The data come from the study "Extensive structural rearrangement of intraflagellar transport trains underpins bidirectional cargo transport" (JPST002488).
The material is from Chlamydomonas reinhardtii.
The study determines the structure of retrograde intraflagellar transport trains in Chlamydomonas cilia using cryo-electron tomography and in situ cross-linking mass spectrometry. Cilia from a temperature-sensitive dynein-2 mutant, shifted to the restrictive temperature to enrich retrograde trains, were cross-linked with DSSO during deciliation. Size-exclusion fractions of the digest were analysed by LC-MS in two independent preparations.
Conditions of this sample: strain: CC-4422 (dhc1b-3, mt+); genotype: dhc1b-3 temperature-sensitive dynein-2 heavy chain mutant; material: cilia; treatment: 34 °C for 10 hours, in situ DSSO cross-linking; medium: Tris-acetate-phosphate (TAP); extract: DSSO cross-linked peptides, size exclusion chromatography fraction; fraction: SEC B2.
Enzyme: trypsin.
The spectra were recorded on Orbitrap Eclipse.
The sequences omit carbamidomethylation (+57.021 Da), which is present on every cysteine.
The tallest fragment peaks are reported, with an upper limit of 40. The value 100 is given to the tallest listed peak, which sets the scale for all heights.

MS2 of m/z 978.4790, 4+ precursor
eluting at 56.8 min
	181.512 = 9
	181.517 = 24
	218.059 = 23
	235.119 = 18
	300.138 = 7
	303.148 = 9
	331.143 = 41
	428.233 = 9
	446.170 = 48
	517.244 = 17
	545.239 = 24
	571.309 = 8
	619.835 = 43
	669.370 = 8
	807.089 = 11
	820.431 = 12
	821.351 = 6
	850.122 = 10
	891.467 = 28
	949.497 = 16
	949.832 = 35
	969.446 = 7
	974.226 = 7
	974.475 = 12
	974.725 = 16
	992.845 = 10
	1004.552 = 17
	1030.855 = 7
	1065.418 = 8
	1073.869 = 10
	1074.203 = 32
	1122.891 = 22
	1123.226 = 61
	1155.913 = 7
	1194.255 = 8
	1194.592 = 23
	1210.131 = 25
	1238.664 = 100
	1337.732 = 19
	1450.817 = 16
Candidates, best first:
1. CGLDVFEDEPAMKPGLADCANAVIVPHIASASLWTR, 90%
Elemental formula: C171H268N46O53S3; Theoretical neutral mass: 3909.8852 Da; Precursor mass error: +0.4 ppm; Bonds covered: 15 of 35; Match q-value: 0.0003; Measured neutral mass: 3909.887 Da
What each peak is: 218.059 -> b2, 235.119 -> internal-PH, 300.138 -> internal-PAM, 303.148 -> a3, 331.143 -> b3, 428.233 -> internal-PAMK, 446.170 -> b4, 517.244 -> a5, 545.239 -> b5, 571.309 -> y10 2+, 619.835 -> y11 2+, 669.370 -> y12 2+, 807.089 -> y23 3+, 820.431 -> y7, 821.351 -> b7, 891.467 -> y8, 949.497 -> y27 3+, 949.832 -> y27 3+ iso1, 974.226 -> p-NH3 4+, 974.475 -> p-NH3 4+ iso1, 974.725 -> p-NH3 4+ iso2, 1004.552 -> y9, 1030.855 -> y29 3+, 1065.418 -> b9, 1073.869 -> y30 3+, 1074.203 -> y30 3+ iso1, 1122.891 -> y31 3+, 1123.226 -> y31 3+ iso1, 1155.913 -> y32 3+, 1194.255 -> y33 3+, 1194.592 -> y33 3+ iso1, 1210.131 -> y23 2+, 1238.664 -> y11, 1337.732 -> y12, 1450.817 -> y13